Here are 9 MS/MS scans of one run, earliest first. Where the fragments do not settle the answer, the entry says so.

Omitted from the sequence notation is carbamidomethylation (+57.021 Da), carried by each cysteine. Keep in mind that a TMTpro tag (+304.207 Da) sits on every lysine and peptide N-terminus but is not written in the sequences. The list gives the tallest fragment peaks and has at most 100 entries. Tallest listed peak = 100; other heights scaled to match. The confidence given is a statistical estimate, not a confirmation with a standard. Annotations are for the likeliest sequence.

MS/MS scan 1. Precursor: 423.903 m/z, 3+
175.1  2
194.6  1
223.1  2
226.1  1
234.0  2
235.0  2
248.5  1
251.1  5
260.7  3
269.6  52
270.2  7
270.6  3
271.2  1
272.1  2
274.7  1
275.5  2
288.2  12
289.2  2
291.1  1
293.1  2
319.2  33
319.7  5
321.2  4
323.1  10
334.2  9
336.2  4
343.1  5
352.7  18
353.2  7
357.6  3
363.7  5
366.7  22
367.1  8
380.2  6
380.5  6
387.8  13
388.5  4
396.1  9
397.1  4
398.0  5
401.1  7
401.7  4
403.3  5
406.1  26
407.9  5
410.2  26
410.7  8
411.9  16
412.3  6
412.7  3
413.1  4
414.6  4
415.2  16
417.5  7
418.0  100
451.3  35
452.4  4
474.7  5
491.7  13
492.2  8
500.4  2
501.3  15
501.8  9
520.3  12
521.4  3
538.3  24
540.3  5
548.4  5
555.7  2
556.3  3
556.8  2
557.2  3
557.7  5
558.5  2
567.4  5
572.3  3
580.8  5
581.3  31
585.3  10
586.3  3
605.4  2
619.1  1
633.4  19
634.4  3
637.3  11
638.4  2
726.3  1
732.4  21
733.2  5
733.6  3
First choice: no confident match

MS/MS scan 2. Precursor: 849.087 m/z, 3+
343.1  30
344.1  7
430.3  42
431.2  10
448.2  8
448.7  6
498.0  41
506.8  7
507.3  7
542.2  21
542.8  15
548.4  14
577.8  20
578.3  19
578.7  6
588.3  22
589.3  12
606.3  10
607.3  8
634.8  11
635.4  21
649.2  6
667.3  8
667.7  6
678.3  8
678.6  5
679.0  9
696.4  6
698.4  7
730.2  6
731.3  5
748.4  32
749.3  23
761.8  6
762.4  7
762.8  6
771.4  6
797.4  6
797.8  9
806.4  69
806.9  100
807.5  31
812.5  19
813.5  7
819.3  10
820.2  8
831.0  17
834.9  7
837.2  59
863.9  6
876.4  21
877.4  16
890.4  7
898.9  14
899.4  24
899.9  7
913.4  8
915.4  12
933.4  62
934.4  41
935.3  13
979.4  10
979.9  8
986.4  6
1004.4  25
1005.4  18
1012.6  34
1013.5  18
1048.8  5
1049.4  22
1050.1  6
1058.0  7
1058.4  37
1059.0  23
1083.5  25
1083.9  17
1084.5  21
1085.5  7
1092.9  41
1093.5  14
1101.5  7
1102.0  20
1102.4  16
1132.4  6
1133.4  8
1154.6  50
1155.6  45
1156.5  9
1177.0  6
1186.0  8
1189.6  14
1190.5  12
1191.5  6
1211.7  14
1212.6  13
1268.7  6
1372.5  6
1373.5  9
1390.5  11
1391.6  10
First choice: unassigned

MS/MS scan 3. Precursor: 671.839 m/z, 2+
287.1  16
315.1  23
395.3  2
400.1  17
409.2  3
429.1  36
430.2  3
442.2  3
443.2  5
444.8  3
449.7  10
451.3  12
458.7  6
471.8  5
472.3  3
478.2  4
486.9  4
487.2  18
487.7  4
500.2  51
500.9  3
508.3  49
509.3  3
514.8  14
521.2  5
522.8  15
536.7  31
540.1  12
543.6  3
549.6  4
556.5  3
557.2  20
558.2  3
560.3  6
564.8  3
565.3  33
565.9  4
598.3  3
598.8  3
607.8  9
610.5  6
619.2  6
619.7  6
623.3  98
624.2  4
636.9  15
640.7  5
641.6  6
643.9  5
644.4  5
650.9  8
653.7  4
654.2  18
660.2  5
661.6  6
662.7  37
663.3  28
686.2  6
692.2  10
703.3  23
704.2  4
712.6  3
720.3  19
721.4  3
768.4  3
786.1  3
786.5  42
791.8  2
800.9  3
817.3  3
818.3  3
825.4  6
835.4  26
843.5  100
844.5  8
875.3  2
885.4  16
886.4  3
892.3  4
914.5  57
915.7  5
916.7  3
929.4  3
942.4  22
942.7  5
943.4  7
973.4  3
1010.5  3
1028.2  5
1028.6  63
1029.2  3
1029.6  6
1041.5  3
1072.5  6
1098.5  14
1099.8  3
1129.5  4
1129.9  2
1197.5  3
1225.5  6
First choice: no peptide assigned

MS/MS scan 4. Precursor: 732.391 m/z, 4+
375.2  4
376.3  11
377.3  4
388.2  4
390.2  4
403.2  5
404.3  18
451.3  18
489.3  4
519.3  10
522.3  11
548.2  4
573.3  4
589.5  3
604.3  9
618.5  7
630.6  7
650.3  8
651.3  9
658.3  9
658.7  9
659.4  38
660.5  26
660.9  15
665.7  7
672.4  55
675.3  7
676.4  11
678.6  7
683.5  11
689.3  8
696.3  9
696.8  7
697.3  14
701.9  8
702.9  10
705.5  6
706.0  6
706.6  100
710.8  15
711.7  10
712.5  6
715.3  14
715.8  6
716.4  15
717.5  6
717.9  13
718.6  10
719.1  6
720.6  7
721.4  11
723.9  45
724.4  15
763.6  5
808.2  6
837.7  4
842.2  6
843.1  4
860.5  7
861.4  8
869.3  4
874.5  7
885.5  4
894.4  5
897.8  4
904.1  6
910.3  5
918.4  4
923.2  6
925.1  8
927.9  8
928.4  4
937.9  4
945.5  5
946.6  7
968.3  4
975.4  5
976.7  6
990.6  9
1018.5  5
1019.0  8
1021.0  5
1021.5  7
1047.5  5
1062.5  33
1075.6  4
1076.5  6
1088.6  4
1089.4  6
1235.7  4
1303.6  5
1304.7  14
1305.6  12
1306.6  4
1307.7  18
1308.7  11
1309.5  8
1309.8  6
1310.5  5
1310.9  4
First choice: unidentified

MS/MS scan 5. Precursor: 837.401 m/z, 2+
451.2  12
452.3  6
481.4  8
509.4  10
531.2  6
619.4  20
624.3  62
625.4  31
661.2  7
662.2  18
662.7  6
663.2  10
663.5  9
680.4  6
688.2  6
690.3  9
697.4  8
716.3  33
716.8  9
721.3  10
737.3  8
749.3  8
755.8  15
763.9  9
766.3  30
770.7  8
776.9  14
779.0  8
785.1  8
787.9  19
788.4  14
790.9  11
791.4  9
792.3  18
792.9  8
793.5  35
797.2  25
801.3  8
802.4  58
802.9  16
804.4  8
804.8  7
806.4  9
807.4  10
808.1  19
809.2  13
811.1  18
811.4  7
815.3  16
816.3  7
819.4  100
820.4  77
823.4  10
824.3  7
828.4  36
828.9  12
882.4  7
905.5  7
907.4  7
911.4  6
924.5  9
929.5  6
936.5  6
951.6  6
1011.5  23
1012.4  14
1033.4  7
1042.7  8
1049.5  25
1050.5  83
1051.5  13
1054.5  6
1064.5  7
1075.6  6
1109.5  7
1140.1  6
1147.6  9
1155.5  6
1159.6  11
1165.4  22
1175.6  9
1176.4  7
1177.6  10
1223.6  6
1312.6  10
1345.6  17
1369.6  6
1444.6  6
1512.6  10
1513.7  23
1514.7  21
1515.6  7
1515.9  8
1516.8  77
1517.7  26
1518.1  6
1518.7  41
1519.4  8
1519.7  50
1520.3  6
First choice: no peptide assigned

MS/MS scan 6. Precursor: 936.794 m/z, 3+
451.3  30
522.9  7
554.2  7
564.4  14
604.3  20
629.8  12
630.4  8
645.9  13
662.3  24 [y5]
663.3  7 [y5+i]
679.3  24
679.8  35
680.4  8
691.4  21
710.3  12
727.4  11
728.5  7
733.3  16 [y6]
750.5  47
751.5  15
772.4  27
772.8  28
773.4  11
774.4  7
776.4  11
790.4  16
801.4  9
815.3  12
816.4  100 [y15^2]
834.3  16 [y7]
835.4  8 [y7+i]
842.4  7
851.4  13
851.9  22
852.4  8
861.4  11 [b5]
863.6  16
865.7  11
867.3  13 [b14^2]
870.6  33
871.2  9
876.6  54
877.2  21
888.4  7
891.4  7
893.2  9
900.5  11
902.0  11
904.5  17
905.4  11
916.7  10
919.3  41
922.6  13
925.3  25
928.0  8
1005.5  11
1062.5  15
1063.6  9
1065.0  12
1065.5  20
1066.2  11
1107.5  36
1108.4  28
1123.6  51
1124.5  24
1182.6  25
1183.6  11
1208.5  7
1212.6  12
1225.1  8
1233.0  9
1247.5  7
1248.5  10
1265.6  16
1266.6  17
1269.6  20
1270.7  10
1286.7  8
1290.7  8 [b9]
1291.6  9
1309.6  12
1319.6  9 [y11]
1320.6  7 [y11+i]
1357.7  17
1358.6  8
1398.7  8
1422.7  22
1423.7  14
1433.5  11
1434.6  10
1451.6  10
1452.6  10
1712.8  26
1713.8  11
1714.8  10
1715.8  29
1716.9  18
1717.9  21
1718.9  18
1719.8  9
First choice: SVEQLSDNLGAAGWELTADQDER (prob. 0.70); alternatively none of these (prob. 0.30)

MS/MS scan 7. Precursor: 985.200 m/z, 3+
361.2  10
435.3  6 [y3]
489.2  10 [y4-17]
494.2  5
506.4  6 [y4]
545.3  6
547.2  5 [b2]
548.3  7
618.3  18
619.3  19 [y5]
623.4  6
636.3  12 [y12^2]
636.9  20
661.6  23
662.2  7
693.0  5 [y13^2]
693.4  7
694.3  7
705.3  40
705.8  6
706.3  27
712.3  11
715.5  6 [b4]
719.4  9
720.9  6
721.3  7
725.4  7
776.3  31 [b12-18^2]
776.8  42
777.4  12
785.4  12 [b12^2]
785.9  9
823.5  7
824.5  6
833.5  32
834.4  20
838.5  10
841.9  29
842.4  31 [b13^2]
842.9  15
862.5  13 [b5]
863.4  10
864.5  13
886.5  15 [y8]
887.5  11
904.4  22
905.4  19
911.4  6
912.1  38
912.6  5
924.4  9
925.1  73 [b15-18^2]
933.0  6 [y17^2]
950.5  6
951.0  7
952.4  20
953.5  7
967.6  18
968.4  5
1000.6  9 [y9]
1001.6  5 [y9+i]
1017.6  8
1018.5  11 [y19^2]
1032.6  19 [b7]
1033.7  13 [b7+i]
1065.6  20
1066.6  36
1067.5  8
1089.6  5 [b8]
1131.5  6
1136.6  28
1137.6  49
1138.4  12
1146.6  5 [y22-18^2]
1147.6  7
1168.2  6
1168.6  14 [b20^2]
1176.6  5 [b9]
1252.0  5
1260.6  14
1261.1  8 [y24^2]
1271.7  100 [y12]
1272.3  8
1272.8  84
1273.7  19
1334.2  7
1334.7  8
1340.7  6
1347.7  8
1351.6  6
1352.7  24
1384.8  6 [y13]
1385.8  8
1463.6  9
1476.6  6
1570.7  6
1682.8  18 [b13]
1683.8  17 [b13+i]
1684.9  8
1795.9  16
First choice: QNPAFGLGSYTELPSSNPAVLAFLR (prob. 0.99)
Mods: only the fixed ones; Share of listed intensity explained: 32%; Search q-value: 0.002; Protein: maltose alpha-D-glucosyltransferase (KY5_5578c, A0A291QGE8)

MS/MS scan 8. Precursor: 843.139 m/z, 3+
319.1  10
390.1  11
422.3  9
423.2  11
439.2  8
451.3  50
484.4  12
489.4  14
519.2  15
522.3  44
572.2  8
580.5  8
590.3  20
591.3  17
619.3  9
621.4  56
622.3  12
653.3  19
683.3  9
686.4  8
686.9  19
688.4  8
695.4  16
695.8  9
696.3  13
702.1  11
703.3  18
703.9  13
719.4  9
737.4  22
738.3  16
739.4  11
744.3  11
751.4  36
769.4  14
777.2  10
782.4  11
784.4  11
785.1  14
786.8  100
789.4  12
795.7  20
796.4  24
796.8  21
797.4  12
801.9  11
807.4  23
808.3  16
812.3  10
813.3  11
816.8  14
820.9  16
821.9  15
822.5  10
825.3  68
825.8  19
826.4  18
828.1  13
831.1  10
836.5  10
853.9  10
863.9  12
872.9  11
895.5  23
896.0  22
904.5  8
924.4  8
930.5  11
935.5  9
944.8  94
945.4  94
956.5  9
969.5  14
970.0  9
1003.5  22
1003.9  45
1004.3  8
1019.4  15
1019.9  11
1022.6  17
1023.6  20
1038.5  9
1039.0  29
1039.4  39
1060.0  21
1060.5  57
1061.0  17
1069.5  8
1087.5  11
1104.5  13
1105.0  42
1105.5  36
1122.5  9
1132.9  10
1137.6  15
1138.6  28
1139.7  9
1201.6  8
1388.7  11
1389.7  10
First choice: unassigned

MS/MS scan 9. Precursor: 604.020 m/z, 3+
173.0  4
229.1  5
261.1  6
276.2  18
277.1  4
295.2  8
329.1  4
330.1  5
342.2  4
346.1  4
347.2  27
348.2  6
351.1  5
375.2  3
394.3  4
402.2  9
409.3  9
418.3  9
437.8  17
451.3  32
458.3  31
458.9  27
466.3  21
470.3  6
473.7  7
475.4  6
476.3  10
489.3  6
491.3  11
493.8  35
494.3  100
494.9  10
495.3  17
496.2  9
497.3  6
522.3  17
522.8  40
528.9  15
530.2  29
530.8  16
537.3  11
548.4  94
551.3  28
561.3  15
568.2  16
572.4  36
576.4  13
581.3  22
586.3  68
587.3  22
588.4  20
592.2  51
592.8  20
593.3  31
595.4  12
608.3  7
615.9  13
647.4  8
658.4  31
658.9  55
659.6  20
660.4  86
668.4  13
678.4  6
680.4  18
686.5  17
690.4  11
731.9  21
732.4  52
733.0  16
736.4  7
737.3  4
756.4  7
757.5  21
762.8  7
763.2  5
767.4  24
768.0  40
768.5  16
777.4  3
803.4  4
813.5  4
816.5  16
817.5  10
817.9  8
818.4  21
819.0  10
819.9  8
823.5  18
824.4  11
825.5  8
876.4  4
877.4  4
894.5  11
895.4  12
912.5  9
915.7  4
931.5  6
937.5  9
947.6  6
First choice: unknown

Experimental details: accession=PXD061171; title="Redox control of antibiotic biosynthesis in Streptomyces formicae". The sample comes from Streptomyces formicae. Recorded for this sample: material: whole-cell biomass; medium: SFM agar; time: 5 days growth. The enzyme used for digestion was trypsin. Mass spectrometer: Orbitrap Eclipse. Fragmentation method: CID. MS2 resolution: low (0.5 m/z tolerance).